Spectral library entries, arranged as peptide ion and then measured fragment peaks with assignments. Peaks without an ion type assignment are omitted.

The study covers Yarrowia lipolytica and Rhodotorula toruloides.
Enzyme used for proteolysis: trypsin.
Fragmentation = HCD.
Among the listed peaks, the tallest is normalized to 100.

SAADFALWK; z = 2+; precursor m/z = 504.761
115.086	2	int(AA-CO)
120.080	5	immonium F
129.101	2	y1-H2O
130.085	2	y1-NH3
131.081	66	a2
141.065	1	b2-H2O
143.081	2	int(AA)
147.112	6	y1
159.075	48	b2
159.091	3	immonium W
187.070	3	int(AD)
230.113	7	b3
258.107	1	int(AAD)
315.181	1	y2-H2O
316.165	1	y2-NH3
332.196	2	int(FAL)
333.191	18	y2
334.139	5	int(ADF)
345.140	3	b4
405.176	5	int(AADF)
425.727	2	y7 2+
446.275	8	y3
447.224	2	int(DFAL)
461.246	2	y8 2+
474.197	1	b5-H2O
495.755	2	p-H2O 2+
517.312	10	y4
545.236	2	b6-H2O
563.245	1	b6
664.381	24	y5
779.408	39	y6
832.432	1	y7-H2O
850.445	100	y7
921.481	6	y8
Assignment confidence: 99%

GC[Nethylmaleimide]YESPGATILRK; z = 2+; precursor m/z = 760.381
136.075	19	immonium Y
258.091	10	a2
286.085	21	b2
293.112	12	int(YE)
380.145	9	int(YES)
416.301	4	y3
428.273	13	y8 2+
449.149	10	b3
471.789	13	y9 2+
578.193	7	b4
617.844	18	y11 2+
630.427	7	y5
665.223	5	b5
751.374	10	p-H2O 2+
758.485	11	y7
855.539	100	y8
942.570	53	y9
1071.612	23	y10
1234.675	15	y11
Assignment confidence: 99%

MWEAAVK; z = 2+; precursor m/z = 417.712
129.102	9	y1-H2O
130.086	7	y1-NH3
147.113	16	y1
159.092	14	immonium W
201.087	2	int(EA)
228.171	2	y2-H2O
242.150	1	int(AAV)
246.181	13	y2
254.113	3	int(EAA-H2O)
272.125	13	int(EAA)
290.133	60	a2
316.129	6	int(WE)
317.219	10	y3
318.127	14	b2
343.680	10	y6-NH3 2+
352.193	2	y6 2+
371.193	8	int(EAAV)
387.167	10	int(WEA)
388.256	21	y4
447.170	2	b3
458.204	10	int(WEAA)
499.288	11	y5-H2O
517.299	69	y5
561.249	1	a5
589.245	1	b5
685.364	1	y6-H2O
686.352	2	y6-NH3
703.378	100	y6
Assignment confidence: 99%

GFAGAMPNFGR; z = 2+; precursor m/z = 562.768
120.080	13	immonium F
129.065	1	int(AG)
175.118	3	y1
177.101	44	a2
200.102	7	int(AGA)
205.096	27	b2
212.102	1	int(PN)
232.139	2	y2
276.133	8	b3
295.654	7	y5 2+
305.159	3	a4
331.142	3	int(AGAM)
333.154	5	b4
359.170	5	int(PNF)
361.174	4	y6 2+
376.197	12	a5
379.207	2	y3
404.191	10	b5
460.721	2	y9 2+
476.225	1	y4-NH3
490.209	3	int(MPNF)
493.250	2	y4
507.236	4	a6
517.222	2	b6-H2O
535.232	5	b6
553.764	6	p-H2O 2+
573.278	3	y5-NH3
590.303	100	y5
704.321	1	y6-NH3
721.343	41	y6
792.379	18	y7
849.402	58	y8
920.438	41	y9
Assignment confidence: 99%